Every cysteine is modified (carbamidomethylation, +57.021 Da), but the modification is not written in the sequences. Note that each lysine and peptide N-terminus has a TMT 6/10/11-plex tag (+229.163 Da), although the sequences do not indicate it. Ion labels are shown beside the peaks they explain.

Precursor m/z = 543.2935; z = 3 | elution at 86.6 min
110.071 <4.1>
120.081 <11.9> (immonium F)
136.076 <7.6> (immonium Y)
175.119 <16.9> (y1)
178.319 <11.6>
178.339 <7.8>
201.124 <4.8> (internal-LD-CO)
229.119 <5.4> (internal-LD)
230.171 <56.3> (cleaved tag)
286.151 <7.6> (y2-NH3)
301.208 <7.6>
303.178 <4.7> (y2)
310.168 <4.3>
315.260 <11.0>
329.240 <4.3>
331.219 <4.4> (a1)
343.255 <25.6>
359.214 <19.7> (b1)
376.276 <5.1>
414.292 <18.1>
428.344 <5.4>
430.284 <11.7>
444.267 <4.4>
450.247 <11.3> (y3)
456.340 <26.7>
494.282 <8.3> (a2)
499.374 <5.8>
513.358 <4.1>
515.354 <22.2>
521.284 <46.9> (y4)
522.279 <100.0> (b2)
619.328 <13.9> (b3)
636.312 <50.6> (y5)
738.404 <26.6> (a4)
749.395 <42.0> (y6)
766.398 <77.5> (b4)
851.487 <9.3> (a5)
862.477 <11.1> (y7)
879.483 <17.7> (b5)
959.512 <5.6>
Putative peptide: EYPFILDAFQR
Match probability: 0.99
Not ruled out: nothing close
Mods: only the fixed ones
Calculated monoisotopic mass: 1626.8609 Da
Error: -1.4 ppm
Matched intensity: 75%
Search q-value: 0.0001
Protein: Exosome RNA helicase MTR4 (MTREX, P42285)
Position in protein: 135-145
Species: Homo sapiens
Order not fixed by the main ion series: none

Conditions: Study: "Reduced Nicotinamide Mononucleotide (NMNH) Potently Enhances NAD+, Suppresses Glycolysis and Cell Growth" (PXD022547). The sample was taken from Homo sapiens. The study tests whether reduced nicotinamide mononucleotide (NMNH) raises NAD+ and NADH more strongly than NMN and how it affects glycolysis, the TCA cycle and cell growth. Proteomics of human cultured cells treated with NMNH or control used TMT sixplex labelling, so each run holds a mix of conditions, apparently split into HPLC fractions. Conditions of this sample: material: cultured cells. Proteins were cut into peptides with trypsin. These are HCD spectra acquired on Orbitrap Fusion Lumos.